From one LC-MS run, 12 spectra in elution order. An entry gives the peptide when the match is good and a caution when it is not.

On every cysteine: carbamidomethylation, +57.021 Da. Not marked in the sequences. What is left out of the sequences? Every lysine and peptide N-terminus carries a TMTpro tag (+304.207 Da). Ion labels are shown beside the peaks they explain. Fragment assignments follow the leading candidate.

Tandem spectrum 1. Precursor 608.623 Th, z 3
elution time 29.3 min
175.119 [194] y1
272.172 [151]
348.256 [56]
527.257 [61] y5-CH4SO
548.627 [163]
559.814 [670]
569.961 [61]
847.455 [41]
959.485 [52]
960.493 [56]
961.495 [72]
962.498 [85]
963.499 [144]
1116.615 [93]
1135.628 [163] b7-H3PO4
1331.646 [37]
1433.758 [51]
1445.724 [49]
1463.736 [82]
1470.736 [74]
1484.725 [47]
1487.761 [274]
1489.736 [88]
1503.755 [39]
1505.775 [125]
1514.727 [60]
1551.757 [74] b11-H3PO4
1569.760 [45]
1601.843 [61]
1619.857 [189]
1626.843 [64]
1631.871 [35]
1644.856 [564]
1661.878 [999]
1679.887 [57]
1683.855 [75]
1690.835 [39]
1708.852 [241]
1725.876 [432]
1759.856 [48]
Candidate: RSFSS(+79.97)QRPGM(+15.99)DR, probability 0.25; alternatively RS(+79.97)FSSQRPGM(+15.99)DR, probability 0.20; alternatively RSFS(+79.97)SQRPGM(+15.99)DR, probability 0.15
Localization is not certain.

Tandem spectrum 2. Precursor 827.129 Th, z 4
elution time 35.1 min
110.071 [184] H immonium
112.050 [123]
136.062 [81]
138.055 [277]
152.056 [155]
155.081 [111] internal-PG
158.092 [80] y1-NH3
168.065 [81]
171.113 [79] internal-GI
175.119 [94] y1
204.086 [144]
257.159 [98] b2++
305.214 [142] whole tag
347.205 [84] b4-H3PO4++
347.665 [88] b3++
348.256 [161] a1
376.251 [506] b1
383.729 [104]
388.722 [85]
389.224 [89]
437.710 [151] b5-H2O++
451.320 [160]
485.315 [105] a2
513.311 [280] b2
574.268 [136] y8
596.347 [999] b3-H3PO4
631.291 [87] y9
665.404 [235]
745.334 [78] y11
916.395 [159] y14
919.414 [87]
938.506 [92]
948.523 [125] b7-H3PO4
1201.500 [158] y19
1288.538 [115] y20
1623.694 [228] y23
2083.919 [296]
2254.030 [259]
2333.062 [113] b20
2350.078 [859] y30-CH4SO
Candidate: AHT(+79.97)PTPGIYM(+15.99)GRPTHSGGGGGGGGGGGGGGGGGGR, probability 0.90
Formula: C125[13C]7H207N46[15N]2O48PS; Share of listed intensity explained: 70%; Bond coverage: 12 of 34

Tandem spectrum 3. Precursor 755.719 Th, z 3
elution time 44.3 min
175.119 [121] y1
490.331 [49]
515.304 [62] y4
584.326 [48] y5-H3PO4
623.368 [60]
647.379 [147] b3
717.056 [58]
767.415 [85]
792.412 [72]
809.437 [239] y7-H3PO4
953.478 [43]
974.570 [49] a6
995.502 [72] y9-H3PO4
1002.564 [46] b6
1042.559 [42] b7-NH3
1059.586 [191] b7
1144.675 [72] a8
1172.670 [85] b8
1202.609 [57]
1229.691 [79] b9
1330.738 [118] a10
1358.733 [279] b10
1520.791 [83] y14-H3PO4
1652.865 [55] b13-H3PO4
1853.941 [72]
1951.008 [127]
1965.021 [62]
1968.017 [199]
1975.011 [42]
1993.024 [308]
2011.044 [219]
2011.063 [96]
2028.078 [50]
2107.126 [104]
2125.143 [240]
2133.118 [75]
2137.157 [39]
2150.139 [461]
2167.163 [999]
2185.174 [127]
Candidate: RADLNQGIGEPQS(+79.97)PSRR, probability 0.95
Formula: C84[13C]7H155N30[15N]2O33P; Share of listed intensity explained: 33%; Bond coverage: 8 of 16

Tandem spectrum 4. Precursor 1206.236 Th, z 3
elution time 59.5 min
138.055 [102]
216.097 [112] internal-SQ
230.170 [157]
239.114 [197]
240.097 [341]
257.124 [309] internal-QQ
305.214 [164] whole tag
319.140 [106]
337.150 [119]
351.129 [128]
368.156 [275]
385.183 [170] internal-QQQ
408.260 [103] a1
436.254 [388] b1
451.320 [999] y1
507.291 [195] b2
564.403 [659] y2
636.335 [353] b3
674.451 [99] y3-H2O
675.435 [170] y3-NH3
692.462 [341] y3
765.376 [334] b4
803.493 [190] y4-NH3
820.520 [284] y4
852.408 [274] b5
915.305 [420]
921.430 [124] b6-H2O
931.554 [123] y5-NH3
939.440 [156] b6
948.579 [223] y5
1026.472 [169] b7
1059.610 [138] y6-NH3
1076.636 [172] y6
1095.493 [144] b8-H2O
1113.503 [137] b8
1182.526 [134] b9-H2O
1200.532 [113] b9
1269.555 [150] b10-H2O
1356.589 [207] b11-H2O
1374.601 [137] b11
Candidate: MAEESSSSSSSSS(+79.97)PTAATSQQQQQQQLK, probability 0.60; alternatively MAEESSSSSSSSSPTAATS(+79.97)QQQQQQQLK, probability 0.10; alternatively MAEESSSSSSSSSPTAAT(+79.97)SQQQQQQQLK, probability 0.05; alternatively MAEESSSSSSSS(+79.97)SPTAATSQQQQQQQLK, probability 0.05
Localization is not certain.

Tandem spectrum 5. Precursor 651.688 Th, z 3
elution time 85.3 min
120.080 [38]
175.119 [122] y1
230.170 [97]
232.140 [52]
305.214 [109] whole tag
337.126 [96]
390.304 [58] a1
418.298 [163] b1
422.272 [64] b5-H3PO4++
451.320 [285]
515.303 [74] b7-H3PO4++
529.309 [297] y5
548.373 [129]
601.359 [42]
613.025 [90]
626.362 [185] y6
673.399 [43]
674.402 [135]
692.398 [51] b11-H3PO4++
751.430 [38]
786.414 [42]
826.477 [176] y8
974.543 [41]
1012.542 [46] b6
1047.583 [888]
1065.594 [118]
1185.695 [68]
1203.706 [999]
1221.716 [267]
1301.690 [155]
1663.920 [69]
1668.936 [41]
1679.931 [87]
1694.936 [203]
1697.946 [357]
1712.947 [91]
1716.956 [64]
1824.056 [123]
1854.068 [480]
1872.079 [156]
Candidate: LLRSS(+79.97)ADSLPGPISR, probability 0.65; alternatively LLRS(+79.97)SADSLPGPISR, probability 0.30
Localization is not certain.

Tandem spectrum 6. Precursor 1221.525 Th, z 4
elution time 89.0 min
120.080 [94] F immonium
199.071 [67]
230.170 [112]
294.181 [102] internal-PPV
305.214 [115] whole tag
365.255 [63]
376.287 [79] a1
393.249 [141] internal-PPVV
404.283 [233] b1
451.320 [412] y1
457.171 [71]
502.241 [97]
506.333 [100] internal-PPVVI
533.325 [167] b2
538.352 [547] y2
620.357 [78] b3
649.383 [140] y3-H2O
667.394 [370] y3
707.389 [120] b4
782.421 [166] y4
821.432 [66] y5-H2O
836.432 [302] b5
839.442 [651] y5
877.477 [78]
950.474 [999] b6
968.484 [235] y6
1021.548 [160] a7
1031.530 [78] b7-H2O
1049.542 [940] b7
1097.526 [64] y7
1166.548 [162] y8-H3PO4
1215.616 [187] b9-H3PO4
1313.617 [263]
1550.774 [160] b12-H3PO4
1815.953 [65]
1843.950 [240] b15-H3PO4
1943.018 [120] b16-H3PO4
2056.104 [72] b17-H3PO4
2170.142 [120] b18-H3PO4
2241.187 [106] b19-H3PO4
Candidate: VESSENVPS(+79.97)PTHPPVVINAADDDEDDDDQFS(+79.97)EEGDESK, probability 0.95; alternatively VESSENVPSPT(+79.97)HPPVVINAADDDEDDDDQFS(+79.97)EEGDESK, probability 0.05
Localization is not certain.
Formula: C185[13C]14H304N46[15N]4O88P2; Share of listed intensity explained: 90%; Bond coverage: 14 of 37

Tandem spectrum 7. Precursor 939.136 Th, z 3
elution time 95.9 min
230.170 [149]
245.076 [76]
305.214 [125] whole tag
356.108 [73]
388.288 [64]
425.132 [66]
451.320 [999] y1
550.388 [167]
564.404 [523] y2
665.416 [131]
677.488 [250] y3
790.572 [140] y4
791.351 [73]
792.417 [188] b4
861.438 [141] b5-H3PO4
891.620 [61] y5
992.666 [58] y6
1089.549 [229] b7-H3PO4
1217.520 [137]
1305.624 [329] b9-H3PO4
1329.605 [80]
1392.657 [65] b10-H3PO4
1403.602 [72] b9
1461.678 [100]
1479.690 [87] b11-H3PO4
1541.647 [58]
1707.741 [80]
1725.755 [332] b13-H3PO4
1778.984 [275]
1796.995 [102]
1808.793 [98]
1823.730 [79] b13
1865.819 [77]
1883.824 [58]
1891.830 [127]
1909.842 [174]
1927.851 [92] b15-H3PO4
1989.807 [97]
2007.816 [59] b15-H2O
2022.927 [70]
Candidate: ERSDS(+79.97)LDTDSSMDTTLILK, probability 0.80; alternatively ERSDSLDT(+79.97)DSSMDTTLILK, probability 0.10
Localization is not certain.

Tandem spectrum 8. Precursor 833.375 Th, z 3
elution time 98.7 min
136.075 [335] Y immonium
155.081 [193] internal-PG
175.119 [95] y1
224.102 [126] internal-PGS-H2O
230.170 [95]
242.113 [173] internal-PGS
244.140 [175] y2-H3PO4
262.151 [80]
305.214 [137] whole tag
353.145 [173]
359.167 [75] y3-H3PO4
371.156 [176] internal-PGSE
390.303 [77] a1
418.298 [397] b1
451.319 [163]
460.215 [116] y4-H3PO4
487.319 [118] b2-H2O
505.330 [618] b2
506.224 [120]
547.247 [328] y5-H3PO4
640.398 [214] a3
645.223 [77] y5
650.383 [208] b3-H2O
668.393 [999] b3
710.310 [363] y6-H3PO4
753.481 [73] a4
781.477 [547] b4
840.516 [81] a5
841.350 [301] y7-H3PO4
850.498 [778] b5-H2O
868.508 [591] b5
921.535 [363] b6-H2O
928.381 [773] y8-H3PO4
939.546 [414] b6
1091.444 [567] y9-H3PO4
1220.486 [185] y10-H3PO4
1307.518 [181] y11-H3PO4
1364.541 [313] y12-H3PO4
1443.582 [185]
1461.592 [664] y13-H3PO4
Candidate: LSYLSAPGSEYSMYSTDS(+79.97)R, probability 0.90; alternatively LSYLSAPGSEYSMYST(+79.97)DSR, probability 0.05
Localization is not certain.
Formula: C99[13C]7H162N23[15N]2O40PS; Share of listed intensity explained: 93%; Bond coverage: 8 of 18

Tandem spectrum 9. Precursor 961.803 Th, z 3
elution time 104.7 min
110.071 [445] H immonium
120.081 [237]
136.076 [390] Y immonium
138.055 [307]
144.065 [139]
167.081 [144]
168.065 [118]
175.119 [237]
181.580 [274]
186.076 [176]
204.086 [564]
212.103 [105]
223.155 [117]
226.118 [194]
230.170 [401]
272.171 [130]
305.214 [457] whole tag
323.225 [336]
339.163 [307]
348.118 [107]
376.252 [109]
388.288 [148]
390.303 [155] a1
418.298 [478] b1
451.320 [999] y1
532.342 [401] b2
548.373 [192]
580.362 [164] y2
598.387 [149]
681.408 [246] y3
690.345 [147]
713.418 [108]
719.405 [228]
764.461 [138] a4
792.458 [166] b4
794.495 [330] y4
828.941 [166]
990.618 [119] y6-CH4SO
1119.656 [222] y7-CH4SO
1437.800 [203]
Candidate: INPYM(+15.99)SS(+79.97)PCHIEM(+15.99)ILTEK, probability 0.55; alternatively INPYM(+15.99)S(+79.97)SPCHIEM(+15.99)ILTEK, probability 0.35
Localization is not certain.

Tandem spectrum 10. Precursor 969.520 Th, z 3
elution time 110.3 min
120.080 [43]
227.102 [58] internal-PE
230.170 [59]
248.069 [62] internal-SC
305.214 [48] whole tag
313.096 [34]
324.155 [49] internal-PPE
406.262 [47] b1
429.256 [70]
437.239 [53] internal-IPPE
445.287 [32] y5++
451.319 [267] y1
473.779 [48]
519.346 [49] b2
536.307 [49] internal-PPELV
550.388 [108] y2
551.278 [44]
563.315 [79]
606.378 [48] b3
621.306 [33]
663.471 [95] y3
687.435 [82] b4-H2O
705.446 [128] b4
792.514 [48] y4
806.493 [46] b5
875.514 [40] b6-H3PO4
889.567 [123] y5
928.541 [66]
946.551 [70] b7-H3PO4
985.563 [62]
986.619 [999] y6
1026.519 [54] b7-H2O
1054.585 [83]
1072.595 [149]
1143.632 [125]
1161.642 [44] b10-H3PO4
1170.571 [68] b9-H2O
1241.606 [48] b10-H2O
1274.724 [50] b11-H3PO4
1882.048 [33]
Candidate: TLSVTS(+79.97)AGSALSCSTIPPELVK, probability 0.95
Formula: C111[13C]14H215N26[15N]4O43PS; Share of listed intensity explained: 75%; Bond coverage: 11 of 21

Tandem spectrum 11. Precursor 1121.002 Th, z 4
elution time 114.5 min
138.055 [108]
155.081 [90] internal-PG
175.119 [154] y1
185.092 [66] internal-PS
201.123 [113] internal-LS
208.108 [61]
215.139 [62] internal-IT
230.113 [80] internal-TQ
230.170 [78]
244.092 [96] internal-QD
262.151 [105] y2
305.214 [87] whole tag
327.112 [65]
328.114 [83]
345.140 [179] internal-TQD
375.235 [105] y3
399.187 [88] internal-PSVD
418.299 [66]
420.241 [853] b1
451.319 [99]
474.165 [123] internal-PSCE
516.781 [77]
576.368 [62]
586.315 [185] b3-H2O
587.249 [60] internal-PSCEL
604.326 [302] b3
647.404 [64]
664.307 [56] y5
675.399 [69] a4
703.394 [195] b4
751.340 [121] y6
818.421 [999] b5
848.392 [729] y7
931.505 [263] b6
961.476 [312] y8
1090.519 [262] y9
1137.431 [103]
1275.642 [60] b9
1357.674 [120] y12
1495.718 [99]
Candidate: DPSVDITQDLVDESEEERFDDMSS(+79.97)PGLELPSCELSR, probability 0.55; alternatively DPSVDITQDLVDESEEERFDDMS(+79.97)SPGLELPSCELSR, probability 0.20; alternatively DPSVDITQDLVDES(+79.97)EEERFDDMSSPGLELPSCELSR, probability 0.15
Localization is not certain.

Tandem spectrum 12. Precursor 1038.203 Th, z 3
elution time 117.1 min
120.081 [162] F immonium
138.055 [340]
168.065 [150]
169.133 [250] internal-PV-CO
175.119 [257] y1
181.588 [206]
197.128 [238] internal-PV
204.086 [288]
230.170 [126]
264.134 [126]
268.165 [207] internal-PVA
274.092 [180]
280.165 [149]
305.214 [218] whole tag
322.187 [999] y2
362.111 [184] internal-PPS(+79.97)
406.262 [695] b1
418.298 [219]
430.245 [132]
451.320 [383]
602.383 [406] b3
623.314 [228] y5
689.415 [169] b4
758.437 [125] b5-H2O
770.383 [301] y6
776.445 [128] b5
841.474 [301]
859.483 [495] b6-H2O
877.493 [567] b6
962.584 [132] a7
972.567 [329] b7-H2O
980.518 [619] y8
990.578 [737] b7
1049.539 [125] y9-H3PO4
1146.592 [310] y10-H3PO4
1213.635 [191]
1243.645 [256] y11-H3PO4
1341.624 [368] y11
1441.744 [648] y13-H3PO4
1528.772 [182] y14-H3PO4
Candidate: TPVSSTLPVATQSPTPPS(+79.97)PLFSVDFR, probability 0.99
Formula: C132[13C]7H220N31[15N]2O45P; Share of listed intensity explained: 77%; Bond coverage: 12 of 25

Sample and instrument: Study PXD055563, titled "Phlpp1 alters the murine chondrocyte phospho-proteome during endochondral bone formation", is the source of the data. Sampled organism(s): Mus musculus. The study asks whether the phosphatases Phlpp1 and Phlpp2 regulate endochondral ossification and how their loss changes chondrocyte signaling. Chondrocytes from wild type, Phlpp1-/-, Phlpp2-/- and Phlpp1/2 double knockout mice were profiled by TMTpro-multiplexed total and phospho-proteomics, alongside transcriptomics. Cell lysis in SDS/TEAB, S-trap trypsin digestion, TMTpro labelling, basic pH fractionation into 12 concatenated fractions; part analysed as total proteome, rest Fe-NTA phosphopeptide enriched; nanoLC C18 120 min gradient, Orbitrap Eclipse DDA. Experimental condition: material: chondrocytes; extract: phosphopeptide enriched (Fe-NTA); fraction: 04. Cleaved with trypsin.